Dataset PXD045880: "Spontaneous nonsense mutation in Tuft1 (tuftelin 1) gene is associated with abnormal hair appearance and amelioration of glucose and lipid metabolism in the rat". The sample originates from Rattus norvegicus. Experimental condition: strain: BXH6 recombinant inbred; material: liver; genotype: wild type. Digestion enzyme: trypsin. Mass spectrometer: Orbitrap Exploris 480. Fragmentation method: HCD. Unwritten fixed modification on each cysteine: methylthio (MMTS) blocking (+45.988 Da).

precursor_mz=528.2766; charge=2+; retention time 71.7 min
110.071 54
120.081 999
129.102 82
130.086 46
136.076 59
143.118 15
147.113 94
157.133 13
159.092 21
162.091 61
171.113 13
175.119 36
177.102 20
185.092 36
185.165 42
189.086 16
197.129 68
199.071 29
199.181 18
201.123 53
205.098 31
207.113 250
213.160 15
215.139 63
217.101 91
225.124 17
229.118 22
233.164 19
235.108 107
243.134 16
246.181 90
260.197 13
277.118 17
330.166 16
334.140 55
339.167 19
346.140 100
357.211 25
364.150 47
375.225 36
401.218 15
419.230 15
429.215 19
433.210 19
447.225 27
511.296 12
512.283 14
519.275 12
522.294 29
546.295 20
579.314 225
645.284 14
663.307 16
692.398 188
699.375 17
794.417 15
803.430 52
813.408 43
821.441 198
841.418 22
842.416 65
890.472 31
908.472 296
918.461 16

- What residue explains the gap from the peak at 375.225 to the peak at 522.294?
  A residue mass of 147.068, that of phenylalanine (F), matches the observed gap of 147.069.

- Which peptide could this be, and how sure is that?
  - FSELGFEVK | 0.99

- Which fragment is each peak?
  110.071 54 ?
120.081 999 imm F
129.102 82 y1-H2O
130.086 46 y1-NH3
136.076 59 ?
143.118 15 internal LG-CO
147.113 94 y1
157.133 13 ?
159.092 21 ?
162.091 61 ?
171.113 13 internal LG
175.119 36 ?
177.102 20 internal GF-CO
185.092 36 ?
185.165 42 ?
189.086 16 ?
197.129 68 ?
199.071 29 ?
199.181 18 ?
201.123 53 internal EV-CO
205.098 31 internal GF
207.113 250 a2
213.160 15 ?
215.139 63 internal EL-CO
217.101 91 ?
225.124 17 internal EL-H2O
229.118 22 internal EV
233.164 19 ?
235.108 107 b2
243.134 16 internal EL
246.181 90 y2
260.197 13 ?
277.118 17 internal FE
330.166 16 internal SEL
334.140 55 internal GFE
339.167 19 ?
346.140 100 b3-H2O
357.211 25 y3-H2O
364.150 47 b3
375.225 36 y3
401.218 15 ?
419.230 15 ?
429.215 19 ?
433.210 19 internal GFEV
447.225 27 internal ELGF
511.296 12 ?
512.283 14 ?
519.275 12 ?
522.294 29 y4
546.295 20 ?
579.314 225 y5
645.284 14 ?
663.307 16 b6-H2O
692.398 188 y6
699.375 17 ?
794.417 15 ?
803.430 52 y7-H2O
813.408 43 ?
821.441 198 y7
841.418 22 ?
842.416 65 ?
890.472 31 ?
908.472 296 y8
918.461 16 ?